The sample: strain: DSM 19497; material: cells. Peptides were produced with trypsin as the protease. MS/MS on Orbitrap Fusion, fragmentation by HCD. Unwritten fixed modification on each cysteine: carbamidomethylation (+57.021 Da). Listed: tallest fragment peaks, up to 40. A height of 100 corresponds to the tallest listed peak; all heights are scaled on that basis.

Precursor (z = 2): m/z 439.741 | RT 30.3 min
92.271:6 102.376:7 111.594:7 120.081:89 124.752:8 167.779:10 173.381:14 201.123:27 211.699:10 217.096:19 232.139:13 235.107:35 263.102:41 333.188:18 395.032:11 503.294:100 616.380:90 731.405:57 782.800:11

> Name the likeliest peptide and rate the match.
FDLGITGR [very high, 99%]

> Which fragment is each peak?
120.081  Imm-F
232.139  y2
235.107  a2
263.102  b2
333.188  y3
503.294  y5
616.380  y6
731.405  y7

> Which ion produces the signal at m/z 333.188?
m/z 333.188 is y3: the last 3 residues (TGR), charge 1+.

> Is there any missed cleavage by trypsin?
There are none.